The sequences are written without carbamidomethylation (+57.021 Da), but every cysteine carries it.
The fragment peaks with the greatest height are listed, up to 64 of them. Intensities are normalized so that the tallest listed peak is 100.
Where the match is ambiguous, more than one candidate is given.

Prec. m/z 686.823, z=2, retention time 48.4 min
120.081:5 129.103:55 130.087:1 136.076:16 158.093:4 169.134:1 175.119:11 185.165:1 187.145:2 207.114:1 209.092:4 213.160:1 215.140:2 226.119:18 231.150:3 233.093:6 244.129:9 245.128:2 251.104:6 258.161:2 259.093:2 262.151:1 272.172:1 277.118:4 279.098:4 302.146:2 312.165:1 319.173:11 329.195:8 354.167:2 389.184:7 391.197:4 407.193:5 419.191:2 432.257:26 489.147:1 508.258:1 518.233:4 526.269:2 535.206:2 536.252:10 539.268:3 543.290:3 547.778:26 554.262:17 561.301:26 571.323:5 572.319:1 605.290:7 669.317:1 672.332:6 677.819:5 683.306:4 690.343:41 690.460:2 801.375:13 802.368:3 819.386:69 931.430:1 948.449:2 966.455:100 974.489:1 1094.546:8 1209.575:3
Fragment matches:
y1: 175.12
y2: 262.15
y3: 319.17
y4: 432.26
y5: 561.30
y6: 690.34
y7: 819.39
y8: 966.46
y9: 1094.55
y9++: 547.78
y10: 1209.58
y10++: 605.29
b2: 279.10
b3: 407.19
b4: 554.26
b5: 683.31
y1-NH3: 158.09
y2-NH3: 245.13
y3-NH3: 302.15
y5-H2O: 543.29
y6-H2O: 672.33
y7-H2O: 801.38
y8-H2O: 948.45
y9-NH3++: 539.27
b3-H2O: 389.18
b4-H2O: 536.25
a2: 251.10
a4: 526.27
precursor-H2O++: 677.82
int DK: 244.13
int EE: 259.09
int FE: 277.12
int DKF: 391.20
int FEEE: 535.21
imm. F: 120.08
imm. Y: 136.08
Interpretation: YDKFEEELGSR
Confidence: 99%
Molecular formula: C60H89N15O22; Matched intensity: 77%; Bond coverage: 10 of 10; Taxon: Homo sapiens; Observed mass: 1371.631 Da; Order taken from the database: none

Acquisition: Organism: Homo sapiens. Fragmentation = HCD.